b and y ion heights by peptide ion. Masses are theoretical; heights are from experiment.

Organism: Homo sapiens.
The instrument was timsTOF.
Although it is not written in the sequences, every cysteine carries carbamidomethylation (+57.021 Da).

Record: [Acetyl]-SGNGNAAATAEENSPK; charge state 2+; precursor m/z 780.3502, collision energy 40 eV
(244.166 384) <y2>; (445.241 726) <y4>; (703.326 982) <y6>; (774.363 649) <y7>; (875.411 572) <y8>; (946.448 393) <y9>; (1017.485 999) <y10>; (1088.522 495) <y11>

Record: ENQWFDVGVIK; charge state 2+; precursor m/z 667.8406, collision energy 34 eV
(244.093 112) <b2>; (260.197 151) <y2>; (359.265 73) <y3>; (372.151 159) <b3>; (416.287 258) <y4>; (515.355 316) <y5>; (558.231 122) <b4>; (630.382 450) <y6>; (777.451 999) <y7>; (919.394 71) <b7>
(963.530 381) <y8>; (1075.484 61) <b9>; (1091.588 55) <y9>; (1188.568 57) <b10>; (1205.631 73) <y10>

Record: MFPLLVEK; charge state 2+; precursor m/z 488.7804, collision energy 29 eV
(279.116 166) <b2>; (375.224 148) <y3>; (488.308 348) <y4>; (489.253 279) <b4>; (601.392 236) <y5>; (698.445 999) <y6>; (845.513 245) <y7>

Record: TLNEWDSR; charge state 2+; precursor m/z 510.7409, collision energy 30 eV
(215.139 59) <b2>; (262.151 217) <y2>; (329.182 105) <b3>; (377.178 220) <y3>; (458.225 207) <b4>; (563.257 182) <y4>; (692.300 104) <y5>; (759.331 42) <b6>; (806.343 999) <y6>; (846.363 42) <b7>
(919.427 101) <y7>

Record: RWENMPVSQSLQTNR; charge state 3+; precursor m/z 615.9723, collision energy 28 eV
(289.162 311) <y2>; (343.188 608) <b2>; (359.160 475) <b5^2+>; (390.210 722) <y3>; (407.687 801) <b6^2+>; (423.725 514) <y7^2+>; (457.221 455) <b7^2+>; (467.241 579) <y8^2+>; (518.268 880) <y4>; (564.766 361) <b9^2+>
(565.302 717) <y10^2+>; (586.273 999) <b4>; (608.282 465) <b10^2+>; (631.352 732) <y5>; (717.314 346) <b5>; (718.384 668) <y6>; (846.443 143) <y7>; (913.435 168) <b7>; (933.475 791) <y8>; (1000.467 326) <b8>
(1032.543 247) <y9>; (1129.596 163) <y10>

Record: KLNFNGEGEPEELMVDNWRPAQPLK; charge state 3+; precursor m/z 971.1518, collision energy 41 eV
(242.186 502) <b2>; (357.250 764) <y3>; (485.308 653) <y4>; (503.298 385) <b4>; (555.314 921) <y9^2+>; (612.828 514) <y10^2+>; (617.341 246) <b5>; (653.398 229) <y6>; (662.362 352) <y11^2+>; (672.807 502) <b12^2+>
(674.362 273) <b6>; (727.882 497) <y12^2+>; (729.349 363) <b13^2+>; (803.405 430) <b7>; (809.499 218) <y7>; (844.403 781) <b15^2+>; (860.426 218) <b8>; (961.993 508) <y16^2+>; (989.469 675) <b9>; (995.578 273) <y8>
(1055.025 190) <y18^2+>; (1130.029 301) <b19^2+>; (1148.057 514) <y20^2+>; (1205.079 324) <y21^2+>; (1215.564 251) <b11>; (1224.648 240) <y10>; (1278.103 229) <b22^2+>; (1278.613 575) <y22^2+>; (1323.717 301) <y11>; (1335.635 430) <y23^2+>
(1344.607 407) <b12>; (1383.171 999) <b24^2+>; (1392.177 430) <y24^2+>; (1454.757 324) <y12>

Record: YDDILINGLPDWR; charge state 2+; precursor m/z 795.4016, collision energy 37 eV
(279.098 425) <b2>; (361.198 449) <y2>; (394.124 432) <b3>; (476.225 480) <y3>; (507.209 484) <b4>; (573.278 674) <y4>; (620.293 266) <b5>; (686.362 245) <y5>; (733.377 328) <b6>; (743.383 536) <y6>
(847.420 156) <b7>; (857.426 999) <y7>; (904.441 173) <b8>; (970.510 982) <y8>; (1017.525 228) <b9>; (1083.595 252) <y9>; (1114.578 311) <b10>; (1311.706 121) <y11>

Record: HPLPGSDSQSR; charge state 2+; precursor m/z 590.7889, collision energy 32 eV
(477.242 999) <y4>; (679.301 283) <y6>; (704.336 258) <b7>; (833.375 949) <y8>; (946.459 366) <y9>; (1043.512 408) <y10>